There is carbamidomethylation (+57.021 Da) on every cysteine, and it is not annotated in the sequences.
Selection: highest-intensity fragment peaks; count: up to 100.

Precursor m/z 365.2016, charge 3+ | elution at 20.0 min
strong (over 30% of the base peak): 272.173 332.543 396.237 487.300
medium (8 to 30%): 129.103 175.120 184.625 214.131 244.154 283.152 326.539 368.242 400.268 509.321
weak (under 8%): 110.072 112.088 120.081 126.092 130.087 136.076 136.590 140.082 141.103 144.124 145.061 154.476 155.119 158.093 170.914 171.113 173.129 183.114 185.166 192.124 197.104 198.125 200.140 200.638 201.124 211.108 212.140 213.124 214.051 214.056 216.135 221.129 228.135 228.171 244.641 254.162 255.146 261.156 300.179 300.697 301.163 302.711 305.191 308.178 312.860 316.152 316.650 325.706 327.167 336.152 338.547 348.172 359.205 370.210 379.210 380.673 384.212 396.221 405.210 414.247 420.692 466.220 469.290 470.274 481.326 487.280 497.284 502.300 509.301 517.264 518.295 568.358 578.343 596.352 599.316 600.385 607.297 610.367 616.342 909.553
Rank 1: RGS[Phospho]ILSKPR (firm, 99%)
Mods: phosphorylation on S3
Formula: C43H81N16O15P
Calculated mass: 1092.5805 Da
Mass error: +2.3 ppm
Share of listed intensity explained: 68%
Protein match: Potassium voltage-gated channel subfamily KQT member 2 (KCNQ2, O43526)
Protein positions: 50-58
Neutral mass: 1092.583 Da
Order taken from the database: R1-G2, S3-I4
Ions assigned: {"332.543": "precursor-98^3", "396.237": "b4-98", "487.300": "y4", "272.173": "y2", "509.321": "b5-98", "400.268": "y3", "244.154": "y4^2", "175.120": "y1", "283.152": "b3-98", "214.131": "b2", "600.385": "y5", "255.146": "y2-17", "300.697": "y5^2", "469.290": "y4-18", "216.135": "int SK", "596.352": "b6-98", "201.124": "int LS", "183.114": "int LS-18", "254.162": "y2-18", "192.124": "y3-17^2", "136.590": "y2^2", "470.274": "y4-17", "158.093": "y1-17", "198.125": "int SK-18", "197.104": "b2-17", "112.088": "imm(R-17)", "200.638": "y3^2", "173.129": "int LS-28", "607.297": "b5"}

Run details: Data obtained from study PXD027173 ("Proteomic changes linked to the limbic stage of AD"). The sample derives from Homo sapiens. Conditions of this sample: material: brain tissue, perirhinal cortex; clinical group: Alzheimer's disease (Braak stage III-IV); extract: Fe(III)-IMAC phosphopeptide enrichment. Enzyme: trypsin. Mass spectrometer Q Exactive HF, fragmentation HCD.